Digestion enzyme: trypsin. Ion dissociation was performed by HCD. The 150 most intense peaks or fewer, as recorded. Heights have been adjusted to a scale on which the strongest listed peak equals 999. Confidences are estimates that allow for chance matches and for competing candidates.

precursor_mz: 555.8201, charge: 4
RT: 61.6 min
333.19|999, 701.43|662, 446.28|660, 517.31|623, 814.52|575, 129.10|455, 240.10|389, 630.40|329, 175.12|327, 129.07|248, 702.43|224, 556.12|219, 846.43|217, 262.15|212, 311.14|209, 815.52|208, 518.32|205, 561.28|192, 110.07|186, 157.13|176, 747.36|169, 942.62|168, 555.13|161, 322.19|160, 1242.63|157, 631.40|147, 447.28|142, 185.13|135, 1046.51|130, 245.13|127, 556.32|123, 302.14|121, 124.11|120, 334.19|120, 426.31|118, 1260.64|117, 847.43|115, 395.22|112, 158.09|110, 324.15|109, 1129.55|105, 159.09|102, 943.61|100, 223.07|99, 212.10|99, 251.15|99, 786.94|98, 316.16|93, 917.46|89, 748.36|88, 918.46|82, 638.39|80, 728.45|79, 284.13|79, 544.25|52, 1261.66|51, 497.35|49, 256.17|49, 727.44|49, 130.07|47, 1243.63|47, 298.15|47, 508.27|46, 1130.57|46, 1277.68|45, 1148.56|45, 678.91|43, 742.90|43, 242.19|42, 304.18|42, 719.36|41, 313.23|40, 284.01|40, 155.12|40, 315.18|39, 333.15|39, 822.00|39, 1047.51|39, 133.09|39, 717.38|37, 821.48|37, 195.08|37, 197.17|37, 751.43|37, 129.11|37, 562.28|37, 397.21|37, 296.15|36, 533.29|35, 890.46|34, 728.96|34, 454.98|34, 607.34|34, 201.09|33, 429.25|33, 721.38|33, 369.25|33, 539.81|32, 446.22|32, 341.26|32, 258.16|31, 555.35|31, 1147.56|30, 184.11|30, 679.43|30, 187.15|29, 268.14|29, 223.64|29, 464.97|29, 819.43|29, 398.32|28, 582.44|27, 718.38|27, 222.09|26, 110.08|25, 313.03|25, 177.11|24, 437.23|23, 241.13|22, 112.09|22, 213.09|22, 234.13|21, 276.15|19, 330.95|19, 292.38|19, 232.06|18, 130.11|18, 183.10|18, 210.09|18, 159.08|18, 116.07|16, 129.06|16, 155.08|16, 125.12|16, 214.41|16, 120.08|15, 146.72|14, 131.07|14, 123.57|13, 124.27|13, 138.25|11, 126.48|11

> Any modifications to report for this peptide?
None to report.

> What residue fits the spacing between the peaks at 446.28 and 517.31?
The residue mass of alanine (A) is 71.04, which matches the gap of 71.03.

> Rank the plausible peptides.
{"EQALHWVAETLKIALALASR": "99%"}

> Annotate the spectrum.
y3 at 333.19, y7 at 701.43, y4 at 446.28, y5 at 517.31, y8 at 814.52, b2-H2O at 240.10, y6 at 630.40, y1 at 175.12, y7 isotope at 702.43, b7-H2O at 846.43, y2 at 262.15, b3-H2O at 311.14, y8 isotope at 815.52, y5 isotope at 518.32, b5-H2O at 561.28, immonium H at 110.07, int. AL-CO at 157.13, b6-H2O at 747.36, y9 at 942.62, int. ALH at 322.19, y6 isotope at 631.40, y4 isotope at 447.28, int. AL at 185.13, b9-H2O at 1046.51, y2-NH3 at 245.13, int. AET at 302.14, y3 isotope at 334.19, int. LKIA at 426.31, b11-H2O at 1260.64, b7-H2O isotope at 847.43, y1-NH3 at 158.09, int. HW at 324.15, immonium W at 159.09, y9 isotope at 943.61, int. LH at 251.15, b14-H2O++ at 786.94, y3-NH3 at 316.16, b8-H2O at 917.46, b8-H2O isotope at 918.46, y14++ at 728.45, int. AET-H2O at 284.13, int. ALA at 256.17, int. ALHW at 508.27, y13++ at 678.91, int. LK at 242.19, int. KIA at 313.23, y3-H2O at 315.18, b9-H2O isotope at 1047.51, b5-H2O isotope at 562.28, int. HW-CO at 296.15, y14++ isotope at 728.96, int. AE at 201.09, y4-NH3 at 429.25, int. IALA at 369.25, b10-H2O at 1147.56, y4++ at 223.64, int. LHW at 437.23, immonium R-NH3 at 112.09, int. AS at 159.08

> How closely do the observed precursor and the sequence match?
A theoretical m/z of 555.8179 puts the error at +3.9 ppm.

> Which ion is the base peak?
m/z 333.19 is assigned as y3, that is, the last 3 residues (ASR), charge 1+.